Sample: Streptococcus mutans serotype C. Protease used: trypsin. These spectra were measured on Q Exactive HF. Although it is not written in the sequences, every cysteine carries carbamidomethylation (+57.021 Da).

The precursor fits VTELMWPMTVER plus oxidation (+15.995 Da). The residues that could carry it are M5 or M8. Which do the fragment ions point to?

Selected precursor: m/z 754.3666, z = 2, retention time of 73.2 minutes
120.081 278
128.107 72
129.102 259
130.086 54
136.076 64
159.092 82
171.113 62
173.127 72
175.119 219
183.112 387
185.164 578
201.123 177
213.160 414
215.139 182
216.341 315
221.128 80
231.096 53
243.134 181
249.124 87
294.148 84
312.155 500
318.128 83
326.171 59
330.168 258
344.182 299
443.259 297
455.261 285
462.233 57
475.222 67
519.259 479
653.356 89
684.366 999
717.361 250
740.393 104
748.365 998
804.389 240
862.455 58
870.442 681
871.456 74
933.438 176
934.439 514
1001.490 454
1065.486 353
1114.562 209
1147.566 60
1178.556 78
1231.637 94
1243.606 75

The modification lies on M8, hence VTELMWPM[+15.9949]TVER. With the modification on M8 there is a fit to y6+ at 748.365 and y7+ at 934.439; with it on M5 there is not.

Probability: 0.99
Fragment matches: 175.119 is y1+, 748.365 is y6+, 934.439 is y7+, 1065.486 is y8+, 1178.556 is y9+, 201.123 is b2+, 330.168 is b3+, 684.366 is y6-CH4SO+, 870.442 is y7-CH4SO+, 1001.490 is y8-CH4SO+, 1243.606 is y10-CH4SO+, 183.112 is b2-H2O+, 312.155 is b3-H2O+, 173.127 is a2+, 326.171 is int TEL-H2O, 344.182 is int TEL, 475.222 is int TELM, 159.092 is imm. W